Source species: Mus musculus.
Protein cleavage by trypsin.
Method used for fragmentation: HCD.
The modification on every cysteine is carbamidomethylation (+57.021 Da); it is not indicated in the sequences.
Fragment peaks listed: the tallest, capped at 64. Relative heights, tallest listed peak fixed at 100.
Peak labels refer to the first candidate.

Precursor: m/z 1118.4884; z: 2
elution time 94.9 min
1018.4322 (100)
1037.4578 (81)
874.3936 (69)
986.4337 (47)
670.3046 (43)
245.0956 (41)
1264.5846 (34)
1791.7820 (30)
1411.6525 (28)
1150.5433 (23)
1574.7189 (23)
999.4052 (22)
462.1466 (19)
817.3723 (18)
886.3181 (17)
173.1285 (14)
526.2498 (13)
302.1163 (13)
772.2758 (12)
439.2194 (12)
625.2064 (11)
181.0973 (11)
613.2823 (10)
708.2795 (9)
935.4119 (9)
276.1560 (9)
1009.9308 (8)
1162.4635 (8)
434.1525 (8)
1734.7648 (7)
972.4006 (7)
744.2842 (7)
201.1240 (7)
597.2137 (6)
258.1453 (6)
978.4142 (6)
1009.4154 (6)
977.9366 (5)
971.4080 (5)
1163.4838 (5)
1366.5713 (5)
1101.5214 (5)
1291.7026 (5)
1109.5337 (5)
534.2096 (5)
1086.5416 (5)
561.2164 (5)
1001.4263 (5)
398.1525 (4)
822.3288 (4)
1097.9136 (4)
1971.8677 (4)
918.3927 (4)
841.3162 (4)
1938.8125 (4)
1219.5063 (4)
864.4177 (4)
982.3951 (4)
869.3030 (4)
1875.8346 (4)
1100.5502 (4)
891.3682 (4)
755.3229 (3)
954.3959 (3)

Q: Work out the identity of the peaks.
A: [(276.1560, "y2+"), (439.2194, "y3+"), (526.2498, "y4+"), (613.2823, "y5+"), (670.3046, "y6+"), (817.3723, "y7+"), (874.3936, "y8+"), (1037.4578, "y9+"), (1150.5433, "y10+"), (1264.5846, "y11+"), (1411.6525, "y12+"), (1574.7189, "y13+"), (1791.7820, "y15+"), (1938.8125, "y16+"), (1018.4322, "y17++"), (201.1240, "b2+"), (972.4006, "b8+"), (258.1453, "y2-H2O+"), (1971.8677, "y17-CH4SO+"), (986.4337, "y17-CH4SO++"), (173.1285, "a2+"), (245.0956, "int PM[+15.9949]"), (302.1163, "int PM[+15.9949]G"), (462.1466, "int PM[+15.9949]GC"), (772.2758, "int PM[+15.9949]GCYF")]

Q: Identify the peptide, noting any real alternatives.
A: {"SLPM[+15.9949]GCYFNIYGFGSSYEK": "very strong, 99%"}

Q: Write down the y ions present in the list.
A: y2, y3, y4, y5, y6, y7, y8, y9, y10, y11, y12, y13, y15, y16 and y17.

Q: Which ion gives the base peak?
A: The signal at m/z 1018.4322 is annotated y17++: the last 17 residues (PMGCYFNIYGFGSSYEK), charge 2+.

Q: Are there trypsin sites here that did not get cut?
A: The peptide contains none.